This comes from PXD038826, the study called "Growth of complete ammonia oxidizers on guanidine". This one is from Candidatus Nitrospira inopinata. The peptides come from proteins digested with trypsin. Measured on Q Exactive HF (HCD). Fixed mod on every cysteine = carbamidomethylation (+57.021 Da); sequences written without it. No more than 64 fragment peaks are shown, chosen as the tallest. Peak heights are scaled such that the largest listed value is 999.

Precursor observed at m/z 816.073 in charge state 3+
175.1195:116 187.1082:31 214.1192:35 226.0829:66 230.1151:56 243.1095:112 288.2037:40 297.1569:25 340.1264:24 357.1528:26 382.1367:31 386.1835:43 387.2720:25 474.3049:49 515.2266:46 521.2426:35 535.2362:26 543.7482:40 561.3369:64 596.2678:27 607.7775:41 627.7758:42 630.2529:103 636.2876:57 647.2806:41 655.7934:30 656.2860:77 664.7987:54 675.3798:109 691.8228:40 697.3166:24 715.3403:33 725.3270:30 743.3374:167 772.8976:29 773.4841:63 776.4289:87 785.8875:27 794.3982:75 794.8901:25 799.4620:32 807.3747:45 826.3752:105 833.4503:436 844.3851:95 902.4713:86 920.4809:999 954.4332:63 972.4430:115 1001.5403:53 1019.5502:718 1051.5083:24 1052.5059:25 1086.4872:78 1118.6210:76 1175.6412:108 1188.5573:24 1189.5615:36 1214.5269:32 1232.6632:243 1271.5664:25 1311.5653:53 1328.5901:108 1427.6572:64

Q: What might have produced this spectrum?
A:
- FTHEDLTQNQGGVVSGTNSSVLR, 99%

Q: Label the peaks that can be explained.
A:
- y1, 175.12
- internal VS, 187.11
- internal GGV, 214.12
- internal TQ, 230.12
- internal QN, 243.11
- y2, 288.20
- internal NQGG, 357.15
- internal HED, 382.14
- b3, 386.18
- y3, 387.27
- y4, 474.30
- b4, 515.23
- b9-17^2, 535.24
- b9^2, 543.75
- y5, 561.34
- b10^2, 607.78
- b11-17^2, 627.78
- b5, 630.25
- b11^2, 636.29
- b12-18^2, 655.79
- b12-17^2, 656.29
- b12^2, 664.80
- y6, 675.38
- a6, 715.34
- b6-18, 725.33
- b6, 743.34
- y7, 776.43
- b7-18, 826.38
- y8, 833.45
- b7, 844.39
- y9-18, 902.47
- y9, 920.48
- b8-18, 954.43
- b8, 972.44
- y10-18, 1001.54
- y10, 1019.55
- b9, 1086.49
- y11, 1118.62
- y12, 1175.64
- y13, 1232.66
- b11, 1271.57
- b12-17, 1311.57
- b12, 1328.59
- b13, 1427.66